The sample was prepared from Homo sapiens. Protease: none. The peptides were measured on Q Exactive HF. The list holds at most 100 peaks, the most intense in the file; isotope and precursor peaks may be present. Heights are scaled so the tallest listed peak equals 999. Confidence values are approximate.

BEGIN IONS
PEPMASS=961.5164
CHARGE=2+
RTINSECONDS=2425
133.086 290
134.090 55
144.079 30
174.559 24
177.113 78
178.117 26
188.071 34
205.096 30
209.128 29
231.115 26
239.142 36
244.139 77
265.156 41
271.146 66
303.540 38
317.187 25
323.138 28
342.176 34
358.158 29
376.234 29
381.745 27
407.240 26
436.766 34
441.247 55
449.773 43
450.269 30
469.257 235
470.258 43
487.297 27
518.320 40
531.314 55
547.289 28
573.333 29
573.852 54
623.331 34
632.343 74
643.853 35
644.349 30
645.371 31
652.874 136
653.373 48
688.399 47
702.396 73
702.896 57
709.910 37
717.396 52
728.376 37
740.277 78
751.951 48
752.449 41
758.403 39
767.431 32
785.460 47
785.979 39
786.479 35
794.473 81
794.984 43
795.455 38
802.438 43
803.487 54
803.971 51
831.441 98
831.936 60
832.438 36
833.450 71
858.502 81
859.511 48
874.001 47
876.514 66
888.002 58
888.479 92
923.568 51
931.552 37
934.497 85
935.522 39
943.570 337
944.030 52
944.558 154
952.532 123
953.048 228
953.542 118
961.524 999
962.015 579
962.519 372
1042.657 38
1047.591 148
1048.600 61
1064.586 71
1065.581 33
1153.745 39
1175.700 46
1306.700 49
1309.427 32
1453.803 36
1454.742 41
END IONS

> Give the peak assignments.
b5 469.257; b11 1047.591; b13++ 652.874; b16++ 831.441; b10 934.497; b2 244.139; b14++ 702.396; b9 833.450; b11 isotope 1048.600; b16++ isotope 831.936; b17++ 888.002; b14++ isotope 702.896; b13++ isotope 653.373; b12 1175.700; b5 isotope 470.258; b15-NH3++ 758.403; y13 1453.803; b16++ 2nd isotope 832.438; b13-H2O++ 643.853; b7 623.331; b13-H2O++ isotope 644.349; int. EVE 358.158

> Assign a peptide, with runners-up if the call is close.
RSPGAPGPLTLKEVEELE
Match probability: 0.99
Alternatives: none in contention

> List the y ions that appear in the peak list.
y13.

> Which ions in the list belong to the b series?
b2, b5, b7, b9, b10, b11, b12, b13, b14, b16 and b17.

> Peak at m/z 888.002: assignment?
The ion b17++ accounts for m/z 888.002: the first 17 residues (RSPGAPGPLTLKEVEEL), charge 2+.